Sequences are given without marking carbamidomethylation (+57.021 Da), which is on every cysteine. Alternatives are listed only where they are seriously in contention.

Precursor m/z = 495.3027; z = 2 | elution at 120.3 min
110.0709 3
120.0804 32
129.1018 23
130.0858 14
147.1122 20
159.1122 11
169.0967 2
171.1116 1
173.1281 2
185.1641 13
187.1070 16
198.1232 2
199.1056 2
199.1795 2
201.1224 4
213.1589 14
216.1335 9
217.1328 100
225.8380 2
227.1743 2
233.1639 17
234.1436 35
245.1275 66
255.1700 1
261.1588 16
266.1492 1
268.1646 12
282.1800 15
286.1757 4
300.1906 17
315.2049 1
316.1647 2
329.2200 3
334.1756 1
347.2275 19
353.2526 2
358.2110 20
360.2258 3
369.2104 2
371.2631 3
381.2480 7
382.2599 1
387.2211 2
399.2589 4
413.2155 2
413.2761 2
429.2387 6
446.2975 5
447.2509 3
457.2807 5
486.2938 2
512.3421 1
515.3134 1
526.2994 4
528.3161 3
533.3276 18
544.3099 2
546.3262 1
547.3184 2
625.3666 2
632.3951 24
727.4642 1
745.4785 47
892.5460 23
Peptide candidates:
* PFLVSVLSK 0.99
Molecular formula: C48H80N10O12 | Precursor error: -4.9 ppm | Explained intensity: 92% | Organism: Homo sapiens | Precursor neutral mass: 988.591 Da | Cleavage: one end was not made by the enzyme | Stretches of unproven order: none
Ions assigned: 147.11 = y1 +K, 234.14 = y2 +S, 347.23 = y3 +L, 446.30 = y4 +V, 533.33 = y5 +S, 632.40 = y6 +V, 745.48 = y7 +L, 892.55 = y8 +F, 245.13 = b2 +PF, 358.21 = b3 +L, 457.28 = b4 +V, 544.31 = b5 +S, 129.10 = y1-18, 130.09 = y1-17, 216.13 = y2-18, 329.22 = y3-18, 515.31 = y5-18, 727.46 = y7-18, 526.30 = b5-18, 625.37 = b6-18, 217.13 = a2, 486.29 = p-18^2+, 159.11 = internal VS-28, 169.10 = internal VS-18, 173.13 = internal LS-28, 185.16 = internal LV-28, 187.11 = internal VS, 201.12 = internal LS, 213.16 = internal LV, 233.16 = internal FL-28, 261.16 = internal FL, 268.16 = internal VSV-18, 282.18 = internal LVS-18, 286.18 = internal VSV, 300.19 = internal LVS, 360.23 = internal FLV, 387.22 = internal SVLS, 399.26 = internal LVSV, 120.08 = immonium F

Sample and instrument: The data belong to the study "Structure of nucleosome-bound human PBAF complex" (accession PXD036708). Organism of origin: Homo sapiens. The proteins underwent trypsin digestion. For these measurements the instrument was Q Exactive and fragmentation was done by HCD.